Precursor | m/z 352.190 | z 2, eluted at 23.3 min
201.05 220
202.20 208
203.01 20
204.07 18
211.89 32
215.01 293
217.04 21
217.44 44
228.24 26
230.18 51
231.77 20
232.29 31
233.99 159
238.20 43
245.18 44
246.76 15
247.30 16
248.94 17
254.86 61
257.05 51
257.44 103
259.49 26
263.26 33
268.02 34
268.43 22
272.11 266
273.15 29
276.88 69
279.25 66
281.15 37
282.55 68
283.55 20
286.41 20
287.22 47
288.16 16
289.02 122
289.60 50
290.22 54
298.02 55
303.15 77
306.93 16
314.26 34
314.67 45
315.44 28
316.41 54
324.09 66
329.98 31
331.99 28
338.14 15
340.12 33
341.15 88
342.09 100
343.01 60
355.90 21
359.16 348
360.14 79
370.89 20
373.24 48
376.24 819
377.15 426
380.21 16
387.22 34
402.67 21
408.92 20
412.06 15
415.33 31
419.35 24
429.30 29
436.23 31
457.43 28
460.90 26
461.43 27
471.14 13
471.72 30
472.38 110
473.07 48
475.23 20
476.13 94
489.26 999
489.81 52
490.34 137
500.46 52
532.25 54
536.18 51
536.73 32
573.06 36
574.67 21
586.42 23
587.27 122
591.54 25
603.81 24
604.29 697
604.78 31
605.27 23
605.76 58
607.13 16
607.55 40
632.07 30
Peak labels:
* 289.02 = y3
* 376.24 = y4
* 489.26 = y5
* 604.29 = y6
* 215.01 = b2
* 272.11 = y3-NH3
* 587.27 = y6-NH3
* 472.38 = b5 or y5-NH3
Peptide call: VDISGGR
Estimated probability: 95%
PTMs: none | Formula: C28H50N10O11 | Monoisotopic mass: 702.3661 Da | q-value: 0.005 | Source protein: Small ribosomal subunit protein eS7z (RPS7A, Q9C514) | Position in protein: 52-58

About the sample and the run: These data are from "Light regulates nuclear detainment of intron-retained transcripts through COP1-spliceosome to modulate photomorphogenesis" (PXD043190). The sample is from Arabidopsis thaliana. Recorded for this sample: genotype: DCS6 overexpression (YFP tag); treatment: immunoprecipitation bait DCS6 (YFP tag). Enzyme: trypsin. MS instrument: Orbitrap Fusion | fragmentation: HCD. Fragments were measured at unit resolution, so match them within 0.5 m/z.